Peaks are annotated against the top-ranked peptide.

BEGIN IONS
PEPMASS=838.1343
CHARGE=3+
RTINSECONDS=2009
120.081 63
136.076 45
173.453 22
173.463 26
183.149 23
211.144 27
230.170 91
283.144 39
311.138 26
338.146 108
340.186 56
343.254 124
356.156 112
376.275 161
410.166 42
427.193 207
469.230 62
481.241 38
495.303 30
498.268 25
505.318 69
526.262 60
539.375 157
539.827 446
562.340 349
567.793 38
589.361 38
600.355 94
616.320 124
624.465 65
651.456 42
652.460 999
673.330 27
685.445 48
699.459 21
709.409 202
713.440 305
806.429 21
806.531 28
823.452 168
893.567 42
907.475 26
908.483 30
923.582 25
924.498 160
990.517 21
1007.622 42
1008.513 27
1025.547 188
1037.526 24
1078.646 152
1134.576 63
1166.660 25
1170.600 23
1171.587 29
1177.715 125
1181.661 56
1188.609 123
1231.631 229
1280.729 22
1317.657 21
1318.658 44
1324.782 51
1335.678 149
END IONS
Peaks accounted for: 376.275 (y1 +K(tmt)), 505.318 (y2 +E), 562.340 (y3 +G), 709.409 (y4 +F), 823.452 (y5 +N), 924.498 (y6 +T), 1025.547 (y7 +T), 1188.609 (y8 +Y), 1335.678 (y9 +F), 343.254 (b1 +(tmt)-L), 539.375 (b3 +PV), 652.460 (b4 +I), 806.531 (b6 +PG), 893.567 (b7 +S), 1078.646 (b9 +NA), 1177.715 (b10 +V), 1324.782 (b11 +F), 806.429 (y5-NH3), 907.475 (y6-NH3), 1008.513 (y7-NH3), 1170.600 (y8-H2O), 1171.587 (y8-NH3), 1317.657 (y9-H2O), 1318.658 (y9-NH3), 624.465 (a4), 183.149 (int. IP-CO), 211.144 (int. IP), 283.144 (int. FY-CO), 311.138 (int. FY), 356.156 (int. PGSN), 427.193 (int. PGSNA), 481.241 (int. AVFY), 526.262 (int. PGSNAV), 120.081 (imm F), 136.076 (imm Y), 230.170 (tag ion)
Plausible peptides:
#1 (tmt)-LPVIPGSNAVFYTTNFGEK(tmt) | very high
Modified residues: a TMT 6/10/11-plex tag on the N-terminus and a TMT 6/10/11-plex tag on K19 | Molecular formula: C112[13C]8H184N24[15N]2O32 | Calculated mass: 2511.3779 Da | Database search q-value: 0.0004 | Source protein: Fibrous sheath-interacting protein 2 (FSIP2, Q5CZC0) | Location: 57-75 | Observed mass: 2511.381 Da

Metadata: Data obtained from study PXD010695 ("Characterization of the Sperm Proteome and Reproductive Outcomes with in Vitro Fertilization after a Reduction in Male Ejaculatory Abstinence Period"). The sample material stems from Homo sapiens. Experimental condition: material: sperm from semen; clinical group: normal. Digestion: trypsin. Peptides were fragmented with HCD and the spectra were recorded on Orbitrap Fusion.